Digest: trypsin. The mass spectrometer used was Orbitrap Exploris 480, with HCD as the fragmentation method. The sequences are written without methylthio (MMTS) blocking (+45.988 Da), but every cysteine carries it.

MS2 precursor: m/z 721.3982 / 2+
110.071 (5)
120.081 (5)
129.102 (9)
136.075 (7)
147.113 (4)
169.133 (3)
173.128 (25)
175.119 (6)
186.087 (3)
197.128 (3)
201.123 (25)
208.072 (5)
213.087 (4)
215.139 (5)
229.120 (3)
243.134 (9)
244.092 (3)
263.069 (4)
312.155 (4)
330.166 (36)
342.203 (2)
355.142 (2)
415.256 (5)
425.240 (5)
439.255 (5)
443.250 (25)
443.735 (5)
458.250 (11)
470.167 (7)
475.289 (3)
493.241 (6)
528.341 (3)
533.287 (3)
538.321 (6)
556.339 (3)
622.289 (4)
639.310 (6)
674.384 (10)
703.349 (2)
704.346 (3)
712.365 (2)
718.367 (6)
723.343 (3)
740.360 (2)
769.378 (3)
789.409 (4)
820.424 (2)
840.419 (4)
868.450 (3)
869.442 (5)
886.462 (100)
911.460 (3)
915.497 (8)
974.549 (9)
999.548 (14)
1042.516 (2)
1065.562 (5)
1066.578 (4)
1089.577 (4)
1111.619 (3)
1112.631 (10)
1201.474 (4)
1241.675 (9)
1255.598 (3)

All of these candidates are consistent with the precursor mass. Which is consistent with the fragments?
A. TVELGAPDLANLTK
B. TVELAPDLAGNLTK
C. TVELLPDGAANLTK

C, that is, TVELLPDGAANLTK. The number of matched b and y ions is 8 for A, 8 for B and 13 for C.

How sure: 0.99
Peaks accounted for: [(886.46, "y9+"), (330.17, "b3+"), (443.25, "b4+"), (173.13, "a2+"), (201.12, "b2+"), (999.55, "y10+"), (674.38, "y7+"), (1112.63, "y11+"), (129.10, "y1-H2O+"), (243.13, "internal EL"), (1241.68, "y12+"), (538.32, "b5-H2O+"), (415.26, "a4+"), (869.44, "y9-NH3+"), (425.24, "b4-H2O+"), (215.14, "internal LT"), (443.74, "y9++"), (439.26, "internal LLPD"), (213.09, "internal PD"), (312.16, "b3-H2O+"), (147.11, "y1+"), (789.41, "y8+"), (186.09, "internal AN"), (197.13, "internal LT-H2O"), (244.09, "internal DGA"), (868.45, "y9-H2O+"), (475.29, "y4+"), (556.34, "b5+"), (528.34, "a5+"), (229.12, "internal VE"), (342.20, "internal VEL")]